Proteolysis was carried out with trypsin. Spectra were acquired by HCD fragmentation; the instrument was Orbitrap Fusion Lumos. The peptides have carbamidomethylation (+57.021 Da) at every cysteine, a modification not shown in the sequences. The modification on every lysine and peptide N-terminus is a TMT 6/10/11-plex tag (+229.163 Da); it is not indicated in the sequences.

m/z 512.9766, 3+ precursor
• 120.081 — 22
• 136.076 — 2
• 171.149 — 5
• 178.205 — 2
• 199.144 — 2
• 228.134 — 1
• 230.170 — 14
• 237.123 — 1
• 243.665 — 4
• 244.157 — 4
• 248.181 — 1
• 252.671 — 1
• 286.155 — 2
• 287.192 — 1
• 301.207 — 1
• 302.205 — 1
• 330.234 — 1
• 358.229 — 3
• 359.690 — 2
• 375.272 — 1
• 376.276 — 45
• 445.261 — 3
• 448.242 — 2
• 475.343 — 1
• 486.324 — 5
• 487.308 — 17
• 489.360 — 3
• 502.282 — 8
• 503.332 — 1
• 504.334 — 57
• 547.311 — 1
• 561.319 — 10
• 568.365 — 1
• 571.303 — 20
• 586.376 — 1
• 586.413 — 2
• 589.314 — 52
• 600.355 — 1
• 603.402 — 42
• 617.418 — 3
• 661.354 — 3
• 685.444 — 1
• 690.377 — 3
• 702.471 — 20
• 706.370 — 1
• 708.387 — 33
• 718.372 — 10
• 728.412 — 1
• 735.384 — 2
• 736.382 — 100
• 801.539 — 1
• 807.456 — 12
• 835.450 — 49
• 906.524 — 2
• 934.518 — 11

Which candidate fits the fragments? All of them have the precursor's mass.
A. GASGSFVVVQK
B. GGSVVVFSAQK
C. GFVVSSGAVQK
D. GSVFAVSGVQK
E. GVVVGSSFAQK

Selected: A, GASGSFVVVQK. The b and y ion matches total 15 for A, 4 for B, 7 for C, 7 for D and 4 for E.

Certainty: confident
Peak identities:
120.081,immonium F
171.149,internal-VV-CO
199.144,internal-VV
228.134,internal-VQ
230.170,cleaved tag
244.157,y2-NH3^2+
252.671,y2^2+
287.192,b1
302.205,y3^2+
330.234,a2
358.229,b2
376.276,y1
445.261,b3
486.324,y2-H2O
487.308,y2-NH3
502.282,b4
504.334,y2
561.319,a5
571.303,b5-H2O
586.376,y3-NH3
589.314,b5
603.402,y3
685.444,y4-NH3
702.471,y4
708.387,a6
718.372,b6-H2O
736.382,b6
801.539,y5
807.456,a7
835.450,b7
906.524,a8
934.518,b8